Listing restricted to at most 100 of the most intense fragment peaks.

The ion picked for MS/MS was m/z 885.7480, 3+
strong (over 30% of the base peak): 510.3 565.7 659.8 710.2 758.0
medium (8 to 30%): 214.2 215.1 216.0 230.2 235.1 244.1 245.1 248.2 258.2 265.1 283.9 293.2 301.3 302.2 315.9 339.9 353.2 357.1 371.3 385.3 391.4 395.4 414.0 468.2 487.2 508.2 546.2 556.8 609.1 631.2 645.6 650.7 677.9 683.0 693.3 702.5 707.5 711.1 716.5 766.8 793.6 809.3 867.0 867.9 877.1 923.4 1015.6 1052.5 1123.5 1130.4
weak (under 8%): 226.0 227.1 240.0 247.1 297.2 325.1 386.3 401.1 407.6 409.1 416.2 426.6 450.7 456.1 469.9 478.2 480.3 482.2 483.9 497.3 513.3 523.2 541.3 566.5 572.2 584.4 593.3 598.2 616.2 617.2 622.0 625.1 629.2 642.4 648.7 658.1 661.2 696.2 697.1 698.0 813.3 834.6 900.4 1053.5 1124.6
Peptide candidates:
#1 YENAK(but)HSDDMGITAENVTVDFTK - 85%
Modifications: butyrylation on K5
Chemical formula: C114H175N29O42S
Monoisotopic mass: 2654.2170 Da
Mass error: +1.9 ppm
Matched intensity: 46%
Bonds covered: 17 of 22
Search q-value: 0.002
Source protein: Dihydrolipoyl dehydrogenase (pdhD, P21880)
Protein positions: 65-87
Taxon: Bacillus subtilis
Ions assigned:
* 230.2 = y2-H2O
* 248.2 = y2
* 265.1 = a2
* 293.2 = b2
* 395.4 = y3
* 478.2 = b4
* 508.2 = b8^2+
* 510.3 = y4
* 565.7 = b9^2+
* 631.2 = b10^2+
* 659.8 = b11^2+
* 693.3 = y6-NH3
* 698.0 = y13^2+
* 707.5 = b12-H2O^2+
* 710.2 = y6
* 711.1 = y6 M+1
* 716.5 = b12^2+
* 758.0 = b13-H2O^2+
* 766.8 = b13^2+
* 809.3 = y7
* 813.3 = b6
* 867.0 = b15^2+
* 900.4 = b7
* 923.4 = y8
* 1052.5 = y9
* 1053.5 = y9 M+1
* 1123.5 = y10
* 1124.6 = y10 M+1
* 1130.4 = b9

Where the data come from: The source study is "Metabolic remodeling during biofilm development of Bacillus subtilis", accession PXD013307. The sample was sourced from Bacillus subtilis subsp. subtilis NCIB 3610 = ATCC 6051 = DSM 10. Sample conditions: strain: NCIB 3610; material: pellicle biofilm cells; time: 28 h. Digested with trypsin. Ions fragmented via HCD. Expect fragment mass errors of up to 0.5 m/z.